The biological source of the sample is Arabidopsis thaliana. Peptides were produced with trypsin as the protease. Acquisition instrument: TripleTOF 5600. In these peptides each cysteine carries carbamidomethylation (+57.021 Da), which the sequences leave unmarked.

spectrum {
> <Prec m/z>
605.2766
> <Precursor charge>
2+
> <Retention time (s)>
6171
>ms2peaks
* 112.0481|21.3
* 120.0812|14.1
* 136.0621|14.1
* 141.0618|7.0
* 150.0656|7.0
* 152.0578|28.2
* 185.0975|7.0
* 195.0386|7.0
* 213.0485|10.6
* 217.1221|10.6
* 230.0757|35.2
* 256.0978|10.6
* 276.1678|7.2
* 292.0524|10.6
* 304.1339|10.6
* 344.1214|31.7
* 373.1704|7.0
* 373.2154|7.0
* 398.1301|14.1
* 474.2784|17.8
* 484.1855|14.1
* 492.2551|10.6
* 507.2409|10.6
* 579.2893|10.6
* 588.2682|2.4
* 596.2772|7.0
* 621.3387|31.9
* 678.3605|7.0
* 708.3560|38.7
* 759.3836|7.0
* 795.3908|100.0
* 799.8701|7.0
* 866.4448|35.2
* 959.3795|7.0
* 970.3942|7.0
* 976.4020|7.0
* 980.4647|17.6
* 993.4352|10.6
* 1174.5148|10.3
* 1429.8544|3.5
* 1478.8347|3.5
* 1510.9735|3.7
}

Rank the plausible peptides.
* DNNASSFTRPT (prob. 99%)

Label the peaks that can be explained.
120.0812 (F immonium), 213.0485 (b2-17), 217.1221 (y2), 230.0757 (b2), 344.1214 (b3), 373.2154 (y3), 398.1301 (b4-17), 484.1855 (b5-18), 492.2551 (SFTR internal), 596.2772 (parent-18^2), 621.3387 (y5), 708.3560 (y6), 795.3908 (y7), 866.4448 (y8), 976.4020 (b9-17), 980.4647 (y9), 993.4352 (b9)

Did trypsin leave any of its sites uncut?
There are none.

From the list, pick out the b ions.
b2, b3 and b9.

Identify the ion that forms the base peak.
The peak at m/z 795.3908 is the ion y7, which here means the last 7 residues (SSFTRPT), charge 1+.